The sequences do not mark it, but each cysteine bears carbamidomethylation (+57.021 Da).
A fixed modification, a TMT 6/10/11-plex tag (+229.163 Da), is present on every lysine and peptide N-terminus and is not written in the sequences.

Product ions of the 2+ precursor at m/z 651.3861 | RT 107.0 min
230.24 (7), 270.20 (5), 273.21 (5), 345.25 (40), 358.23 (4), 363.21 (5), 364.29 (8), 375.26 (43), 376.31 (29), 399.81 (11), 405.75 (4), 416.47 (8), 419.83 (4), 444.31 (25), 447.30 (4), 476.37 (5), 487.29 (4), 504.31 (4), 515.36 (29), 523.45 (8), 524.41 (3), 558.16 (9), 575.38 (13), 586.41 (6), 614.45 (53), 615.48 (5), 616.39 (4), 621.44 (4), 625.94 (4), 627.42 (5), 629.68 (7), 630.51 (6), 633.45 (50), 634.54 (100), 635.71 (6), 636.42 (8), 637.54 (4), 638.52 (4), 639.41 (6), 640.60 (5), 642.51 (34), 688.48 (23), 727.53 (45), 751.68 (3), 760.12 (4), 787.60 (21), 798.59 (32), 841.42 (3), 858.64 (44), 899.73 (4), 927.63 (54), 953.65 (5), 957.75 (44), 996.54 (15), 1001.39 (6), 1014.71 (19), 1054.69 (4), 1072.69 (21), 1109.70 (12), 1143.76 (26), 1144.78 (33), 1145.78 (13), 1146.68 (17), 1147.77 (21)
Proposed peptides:
1. DVAVIAESIR	secure, 99%
Monoisotopic mass: 1300.7554 Da
Explained intensity: 55%
Bonds covered: 8 of 9
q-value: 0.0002
Protein match: Adenosine deaminase 2 (ADA2, Q9NZK5)
Location: 297-306
Neutral mass: 1300.758 Da
Order not fixed by the main ion series: I9-R10
Ion assignments: y3+ +SIR 375.26, y4+ +E 504.31, y5+ +A 575.38, y6+ +I 688.48, y7+ +V 787.60, y8+ +A 858.64, y9+ +V 957.75, b1+ +D 345.25, b2+ +V 444.31, b3+ +A 515.36, b4+ +V 614.45, b5+ +I 727.53, b6+ +A 798.59, b7+ +E 927.63, b8+ +S 1014.71, y2-H2O+ 270.20, y3-NH3+ 358.23, b8-H2O+ 996.54, b9-H2O+ 1109.70, a2+ 416.47, a4+ 586.41, parent-H2O++ 642.51, b4+ 13C 615.48

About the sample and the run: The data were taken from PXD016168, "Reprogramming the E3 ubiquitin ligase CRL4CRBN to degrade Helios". Sample from Homo sapiens. Recorded for this sample: run type: fraction series; strain: Jurkat; material: cells; health: T-cell acute lymphoblastic leukemia cell line; time: 4 hours; tmt channels: vehicle (DMSO) x3, ALV1 1 µM, ALV2 1 µM; fraction: 18. Protein cleavage by trypsin. Acquisition details: instrument Orbitrap Fusion Lumos, fragmentation CID. Low-resolution MS/MS; allow 0.5 m/z on fragment masses.